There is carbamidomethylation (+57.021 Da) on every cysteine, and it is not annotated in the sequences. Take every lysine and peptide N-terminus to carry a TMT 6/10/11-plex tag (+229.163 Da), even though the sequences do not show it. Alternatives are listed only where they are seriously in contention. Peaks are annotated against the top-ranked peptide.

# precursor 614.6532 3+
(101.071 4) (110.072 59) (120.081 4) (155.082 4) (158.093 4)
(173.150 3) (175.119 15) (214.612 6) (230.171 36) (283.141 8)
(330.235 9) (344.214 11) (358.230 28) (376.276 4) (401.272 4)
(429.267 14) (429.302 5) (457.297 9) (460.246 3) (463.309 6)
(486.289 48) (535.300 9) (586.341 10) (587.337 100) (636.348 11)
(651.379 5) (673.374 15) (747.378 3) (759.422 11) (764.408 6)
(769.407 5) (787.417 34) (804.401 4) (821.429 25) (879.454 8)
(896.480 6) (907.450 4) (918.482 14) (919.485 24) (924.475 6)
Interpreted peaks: 110.072 [imm H], 230.171 [tag ion], 787.417 [b5], 821.429 [y8], 673.374 [b4], 175.119 [y1], 918.482 [y9], 759.422 [a5], 636.348 [y6], 344.214 [b1], 586.341 [b3], 535.300 [y5], 457.297 [b2], 283.141 [internal-PGQ], 764.408 [y7], 896.480 [a6], 924.475 [b6], 769.407 [b5-H2O], 429.302 [a2], 120.081 [imm F], 804.401 [y8-NH3], 155.082 [internal-PG], 101.071 [imm Q], 907.450 [b6-NH3], 158.093 [y1-NH3], 747.378 [y7-NH3]
Call: NLESNHPGQTGGFVR
How sure: almost certain
PTMs: only the fixed ones
Theoretical neutral mass: 1840.9383 Da
Explained intensity: 55%
Taxon: Homo sapiens
Measured neutral mass: 1840.938 Da

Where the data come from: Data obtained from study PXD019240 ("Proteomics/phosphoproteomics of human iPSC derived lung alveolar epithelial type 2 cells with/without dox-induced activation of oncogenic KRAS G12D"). The sample is from Homo sapiens. Experimental condition: strain: iPSC line with NKX2-1 GFP and SFTPC tdTomato reporters; material: iPSC-derived alveolar epithelial type 2 cells; genotype: doxycycline-inducible KRAS G12D in AAVS1; extract: whole proteome; tmt mix: doxycycline vs vehicle. Peptides were produced with trypsin as the protease. Instrument = Q Exactive HF-X. Peaks come from MaxQuant's processed lists, in which most multiply charged fragments are given as 1+.